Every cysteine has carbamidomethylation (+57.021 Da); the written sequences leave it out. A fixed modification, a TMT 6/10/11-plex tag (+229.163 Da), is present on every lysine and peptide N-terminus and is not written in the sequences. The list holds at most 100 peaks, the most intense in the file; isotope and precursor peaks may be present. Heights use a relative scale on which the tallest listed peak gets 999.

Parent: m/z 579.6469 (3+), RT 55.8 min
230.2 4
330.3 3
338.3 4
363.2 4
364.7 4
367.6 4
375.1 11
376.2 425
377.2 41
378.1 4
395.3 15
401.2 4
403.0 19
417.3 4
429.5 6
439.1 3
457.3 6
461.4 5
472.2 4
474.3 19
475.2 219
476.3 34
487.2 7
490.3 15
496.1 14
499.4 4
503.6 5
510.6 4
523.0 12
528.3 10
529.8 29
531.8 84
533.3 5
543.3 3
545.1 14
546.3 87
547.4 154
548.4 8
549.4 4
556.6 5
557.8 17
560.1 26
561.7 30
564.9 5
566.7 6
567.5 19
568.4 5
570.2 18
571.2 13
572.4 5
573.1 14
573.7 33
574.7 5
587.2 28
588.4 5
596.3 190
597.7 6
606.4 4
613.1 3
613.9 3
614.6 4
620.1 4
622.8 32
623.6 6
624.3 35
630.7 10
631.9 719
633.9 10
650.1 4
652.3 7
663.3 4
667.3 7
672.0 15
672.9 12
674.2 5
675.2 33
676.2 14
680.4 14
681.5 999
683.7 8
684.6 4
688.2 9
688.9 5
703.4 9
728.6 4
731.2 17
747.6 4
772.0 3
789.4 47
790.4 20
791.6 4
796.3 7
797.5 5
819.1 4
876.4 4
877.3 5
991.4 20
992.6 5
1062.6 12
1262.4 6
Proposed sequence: ACVAGTSDAEAVK
Confidence: confident, 99%
Modified residues: only the fixed ones
Monoisotopic mass: 1735.9180 Da
Intensity explained: 77%
Order not shown by the fragments: A1-V3, A4-T6, S7-A9
Assignments: 376.2 y1, 377.2 y1 isotope, 475.2 y2 or y7++, 531.8 b9++, 546.3 y3, 560.1 b3, 573.7 precursor-H2O+++, 587.2 b10-H2O++, 596.3 b10++, 622.8 b11-H2O++, 631.9 b11++, 675.2 y4, 676.2 y4 isotope, 681.5 b12++, 789.4 b6, 790.4 b6 isotope

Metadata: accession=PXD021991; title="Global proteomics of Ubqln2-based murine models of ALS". Species in the dataset: Homo sapiens and Mus musculus. Recorded for this sample: material: hippocampus; tmt channels: Ubqln2 knockout and wild type littermates mixed; method: TMT10-plex SPS-MS3, Orbitrap Fusion; fraction: 12. The proteins had been digested by trypsin. Ions fragmented via CID. The fragment scans are low resolution (about ±0.5 m/z).